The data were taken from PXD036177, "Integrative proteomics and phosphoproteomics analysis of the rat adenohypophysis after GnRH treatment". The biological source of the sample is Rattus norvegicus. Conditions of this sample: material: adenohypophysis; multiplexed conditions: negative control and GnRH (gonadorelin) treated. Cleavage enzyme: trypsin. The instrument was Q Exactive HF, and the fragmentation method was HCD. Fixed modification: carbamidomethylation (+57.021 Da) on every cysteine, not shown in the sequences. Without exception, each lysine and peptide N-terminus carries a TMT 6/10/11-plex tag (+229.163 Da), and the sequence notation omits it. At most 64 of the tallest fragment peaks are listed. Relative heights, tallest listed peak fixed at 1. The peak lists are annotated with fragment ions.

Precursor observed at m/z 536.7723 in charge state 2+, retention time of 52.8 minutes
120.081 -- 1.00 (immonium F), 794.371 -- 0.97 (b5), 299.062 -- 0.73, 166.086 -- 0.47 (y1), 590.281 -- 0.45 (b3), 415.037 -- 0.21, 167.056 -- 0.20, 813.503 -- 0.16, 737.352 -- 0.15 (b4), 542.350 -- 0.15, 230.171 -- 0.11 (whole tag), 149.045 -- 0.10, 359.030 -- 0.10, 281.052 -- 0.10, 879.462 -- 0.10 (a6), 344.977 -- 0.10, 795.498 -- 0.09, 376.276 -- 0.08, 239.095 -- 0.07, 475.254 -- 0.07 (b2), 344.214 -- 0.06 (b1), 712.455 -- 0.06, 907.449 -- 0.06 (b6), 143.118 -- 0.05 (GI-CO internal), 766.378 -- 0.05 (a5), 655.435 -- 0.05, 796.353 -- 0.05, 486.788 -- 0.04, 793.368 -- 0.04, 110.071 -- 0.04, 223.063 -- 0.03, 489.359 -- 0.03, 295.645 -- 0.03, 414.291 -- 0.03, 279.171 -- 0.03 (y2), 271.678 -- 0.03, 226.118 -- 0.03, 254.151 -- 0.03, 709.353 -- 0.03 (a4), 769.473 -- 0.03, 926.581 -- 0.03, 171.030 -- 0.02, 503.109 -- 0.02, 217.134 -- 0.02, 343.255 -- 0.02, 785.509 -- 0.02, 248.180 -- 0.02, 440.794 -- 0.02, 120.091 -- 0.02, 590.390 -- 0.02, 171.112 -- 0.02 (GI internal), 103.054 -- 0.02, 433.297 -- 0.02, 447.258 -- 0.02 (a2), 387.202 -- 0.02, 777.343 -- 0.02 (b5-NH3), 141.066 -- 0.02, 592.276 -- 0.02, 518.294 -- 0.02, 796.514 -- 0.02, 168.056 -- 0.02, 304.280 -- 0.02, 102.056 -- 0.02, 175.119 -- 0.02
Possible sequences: {"NMDFGIF": "very high"}
Modifications: only the fixed ones
Chemical formula: C47[13C]4H74N9[15N]O13S
Theoretical neutral mass: 1071.5262 Da
Precursor error: +3.6 ppm
Species: Rattus norvegicus
Neutral mass: 1071.530 Da
Cleavage: one end was not made by the enzyme
Order taken from the database: none